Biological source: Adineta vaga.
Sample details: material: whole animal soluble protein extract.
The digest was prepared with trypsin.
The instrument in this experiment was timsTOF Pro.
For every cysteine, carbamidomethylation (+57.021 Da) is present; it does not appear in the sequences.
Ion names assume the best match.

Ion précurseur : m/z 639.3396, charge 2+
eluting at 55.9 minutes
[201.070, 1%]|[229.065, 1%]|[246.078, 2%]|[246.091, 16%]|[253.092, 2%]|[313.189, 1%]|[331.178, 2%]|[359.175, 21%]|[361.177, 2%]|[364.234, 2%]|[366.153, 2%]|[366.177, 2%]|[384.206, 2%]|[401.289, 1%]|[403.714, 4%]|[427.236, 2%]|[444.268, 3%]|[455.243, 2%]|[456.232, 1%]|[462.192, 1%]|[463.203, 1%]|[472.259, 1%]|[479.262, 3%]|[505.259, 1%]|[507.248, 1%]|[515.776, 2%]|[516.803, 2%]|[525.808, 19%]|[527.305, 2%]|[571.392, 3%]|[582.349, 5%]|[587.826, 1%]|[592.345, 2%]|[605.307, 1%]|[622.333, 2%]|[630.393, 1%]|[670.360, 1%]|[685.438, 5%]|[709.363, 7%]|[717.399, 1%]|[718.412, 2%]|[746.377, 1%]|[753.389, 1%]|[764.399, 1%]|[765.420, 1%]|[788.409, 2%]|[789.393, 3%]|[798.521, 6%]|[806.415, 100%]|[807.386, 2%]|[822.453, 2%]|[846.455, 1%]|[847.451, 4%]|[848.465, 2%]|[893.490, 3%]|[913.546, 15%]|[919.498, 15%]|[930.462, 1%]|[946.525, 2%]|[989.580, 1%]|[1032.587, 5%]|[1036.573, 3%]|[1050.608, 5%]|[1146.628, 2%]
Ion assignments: 622.33 = y5; 709.36 = y6 +S; 806.42 = y7 +P; 403.71 = y7++; 919.50 = y8 +I; 1032.59 = y9 +L; 516.80 = y9++; 1146.63 = y10 +N; 246.09 = b2 +MN; 359.18 = b3 +L; 472.26 = b4 +I; 605.31 = y5-NH3; 788.41 = y7-H2O; 789.39 = y7-NH3; 229.07 = b2-NH3; 331.18 = a3; 444.27 = a4
Plausible peptides:
- MNLIPSNYIGR - firm, 99%
Modifications: none
Molecular formula: C56H92N16O16S
Cleavages seen: 6 of 10
Observed mass: 1276.665 Da
Order taken from the database: N7-R11